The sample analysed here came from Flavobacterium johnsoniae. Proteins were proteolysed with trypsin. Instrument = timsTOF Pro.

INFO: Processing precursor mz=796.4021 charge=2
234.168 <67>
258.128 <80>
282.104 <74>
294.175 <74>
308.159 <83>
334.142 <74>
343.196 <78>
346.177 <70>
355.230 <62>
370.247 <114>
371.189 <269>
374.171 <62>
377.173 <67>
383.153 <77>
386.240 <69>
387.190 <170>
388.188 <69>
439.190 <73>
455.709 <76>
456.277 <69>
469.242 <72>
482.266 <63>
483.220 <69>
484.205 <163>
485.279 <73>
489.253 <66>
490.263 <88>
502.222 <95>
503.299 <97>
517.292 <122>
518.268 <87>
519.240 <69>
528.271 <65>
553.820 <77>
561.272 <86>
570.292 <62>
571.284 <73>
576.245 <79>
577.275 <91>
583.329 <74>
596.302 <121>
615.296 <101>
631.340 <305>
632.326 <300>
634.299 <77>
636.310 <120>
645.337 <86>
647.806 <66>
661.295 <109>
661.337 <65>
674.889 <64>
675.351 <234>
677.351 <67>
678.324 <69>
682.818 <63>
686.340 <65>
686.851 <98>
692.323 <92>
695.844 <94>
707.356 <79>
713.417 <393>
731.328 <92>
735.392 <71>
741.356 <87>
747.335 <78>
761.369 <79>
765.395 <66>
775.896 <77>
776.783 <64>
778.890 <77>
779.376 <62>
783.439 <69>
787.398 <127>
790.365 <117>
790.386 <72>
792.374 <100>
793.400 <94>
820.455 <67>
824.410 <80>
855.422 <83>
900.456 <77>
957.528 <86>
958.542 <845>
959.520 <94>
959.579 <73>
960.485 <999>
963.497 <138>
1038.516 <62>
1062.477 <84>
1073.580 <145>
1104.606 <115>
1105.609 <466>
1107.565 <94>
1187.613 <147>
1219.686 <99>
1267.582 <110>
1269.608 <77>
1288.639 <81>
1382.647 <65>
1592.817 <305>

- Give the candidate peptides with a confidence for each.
  1. TTTTNIGLDFSFFK (99%)

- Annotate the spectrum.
  * 294.175 = y2
* 675.351 = y5
* 790.386 = y6
* 960.485 = y8
* 1073.580 = y9
* 1187.613 = y10
* 1288.639 = y11
* 519.240 = b5
* 632.326 = b6
* 636.310 = y11-NH3++
* 686.340 = y12-H2O++
* 686.851 = y12-NH3++
* 387.190 = b4-H2O
* 502.222 = b5-NH3
* 615.296 = b6-NH3
* 787.398 = parent-H2O++

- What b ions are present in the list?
  b5 and b6.